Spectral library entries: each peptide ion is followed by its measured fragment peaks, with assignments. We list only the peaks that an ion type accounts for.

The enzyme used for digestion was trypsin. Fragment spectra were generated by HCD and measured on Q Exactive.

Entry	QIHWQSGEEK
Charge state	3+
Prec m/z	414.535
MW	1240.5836
m/z & Intensity & ion \\
110.072 & 78 & imm. H \\
129.103 & 100 & y1-H2O+ \\
130.087 & 42 & y1-NH3+ \\
147.113 & 41 & y1+ \\
159.092 & 54 & imm. W \\
224.139 & 21 & b2-H2O+ \\
258.145 & 51 & y2-H2O+ \\
276.156 & 33 & y2+ \\
338.174 & 12 & b5-H2O++ \\
361.198 & 36 & b3-H2O+ \\
362.182 & 67 & b3-NH3+ \\
379.206 & 14 & b3+ \\
387.189 & 14 & y3-H2O+ \\
462.218 & 34 & y4+ \\
547.272 & 10 & b4-H2O+ \\
548.263 & 26 & b4-NH3+ \\
549.252 & 56 & y5+ \\
565.289 & 18 & b4+ \\
660.281 & 22 & y6-NH3+ \\
677.312 & 12 & y6+ \\
863.385 & 11 & y7+ \\
END
ID confidence: 99%

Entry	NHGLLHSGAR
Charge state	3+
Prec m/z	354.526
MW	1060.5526
m/z & Intensity & ion \\
110.072 & 100 & imm. H \\
112.088 & 4 & imm. R-NH3 \\
158.092 & 5 & y1-NH3+ \\
175.119 & 19 & y1+ \\
235.082 & 18 & b2-NH3+ \\
252.110 & 14 & b2+ \\
255.133 & 10 & y5-H2O++ \\
264.138 & 13 & y5++ \\
292.104 & 5 & b3-NH3+ \\
303.179 & 12 & y3+ \\
309.128 & 6 & b3+ \\
311.676 & 5 & y6-H2O++ \\
316.510 & 8 & y9+++ \\
320.679 & 3 & y6++ \\
373.185 & 4 & y4-NH3+ \\
390.209 & 57 & y4+ \\
405.188 & 7 & b4-NH3+ \\
405.733 & 8 & y8++ \\
421.256 & 5 & internal-HGLL \\
422.212 & 11 & b4+ \\
507.305 & 3 & a5+ \\
527.271 & 14 & y5+ \\
535.299 & 8 & b5+ \\
640.352 & 4 & y6+ \\
END
ID confidence: 99%

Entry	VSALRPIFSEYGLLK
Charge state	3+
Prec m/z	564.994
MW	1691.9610
m/z & Intensity & ion \\
120.081 & 31 & imm. F \\
129.102 & 41 & y1-H2O+ \\
130.086 & 27 & y1-NH3+ \\
136.076 & 52 & imm. Y \\
147.113 & 48 & y1+ \\
159.113 & 43 & a2+ \\
169.097 & 18 & b2-H2O+ \\
187.108 & 28 & b2+ \\
240.134 & 8 & b3-H2O+ \\
242.186 & 6 & y2-H2O+ \\
260.197 & 35 & y2+ \\
341.229 & 6 & internal-ALR \\
373.281 & 6 & y3+ \\
428.261 & 9 & internal-SALR \\
430.304 & 12 & y4+ \\
593.367 & 18 & y5+ \\
718.420 & 12 & y12++ \\
722.414 & 5 & y6+ \\
737.464 & 9 & b7+ \\
753.938 & 49 & y13++ \\
788.448 & 10 & y14-H2O++ \\
797.454 & 100 & y14++ \\
809.443 & 15 & y7+ \\
956.506 & 5 & y8+ \\
1166.634 & 12 & y10+ \\
END
ID confidence: 99%

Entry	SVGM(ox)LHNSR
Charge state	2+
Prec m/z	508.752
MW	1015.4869
m/z & Intensity & ion \\
110.072 & 100 & imm. H \\
112.087 & 6 & imm. R-NH3 \\
159.113 & 38 & a2+ \\
169.097 & 8 & b2-H2O+ \\
175.119 & 20 & y1+ \\
187.108 & 7 & b2+ \\
244.129 & 16 & b3+ \\
376.195 & 7 & y3+ \\
415.698 & 9 & y7++ \\
476.751 & 6 & precursor-CH4SO++ \\
513.253 & 15 & y4+ \\
626.339 & 9 & y5+ \\
830.393 & 9 & y7+ \\
END
ID confidence: 99%

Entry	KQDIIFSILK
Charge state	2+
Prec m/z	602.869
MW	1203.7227
m/z & Intensity & ion \\
120.081 & 18 & imm. F \\
129.102 & 100 & y1-H2O+ \\
130.086 & 21 & y1-NH3+ \\
147.113 & 36 & y1+ \\
199.180 & 4 & internal-II-CO \\
201.123 & 5 & internal-SI \\
227.175 & 4 & internal-II \\
229.118 & 5 & internal-DI \\
239.151 & 14 & b2-H2O+ \\
240.134 & 13 & b2-NH3+ \\
242.186 & 9 & y2-H2O+ \\
244.093 & 5 & internal-QD \\
257.161 & 6 & b2+ \\
260.197 & 30 & y2+ \\
261.159 & 4 & internal-IF \\
330.180 & 7 & internal-IFS-H2O \\
342.202 & 8 & internal-DII \\
348.192 & 5 & internal-IFS \\
355.160 & 4 & b3-NH3+ \\
357.176 & 8 & internal-QDI \\
372.186 & 9 & b3+ \\
373.281 & 6 & y3+ \\
460.314 & 11 & y4+ \\
468.247 & 4 & b4-NH3+ \\
470.264 & 5 & internal-QDII \\
485.272 & 5 & b4+ \\
489.272 & 5 & internal-DIIF \\
529.815 & 3 & b9++ \\
594.354 & 9 & precursor-NH3++ \\
598.352 & 7 & b5+ \\
607.381 & 20 & y5+ \\
720.467 & 13 & y6+ \\
745.425 & 6 & b6+ \\
814.442 & 9 & b7-H2O+ \\
832.457 & 14 & b7+ \\
927.526 & 5 & b8-H2O+ \\
945.540 & 11 & b8+ \\
948.578 & 31 & y8+ \\
1058.624 & 7 & b9+ \\
1059.610 & 7 & y9-NH3+ \\
1076.635 & 17 & y9+ \\
END
ID confidence: 99%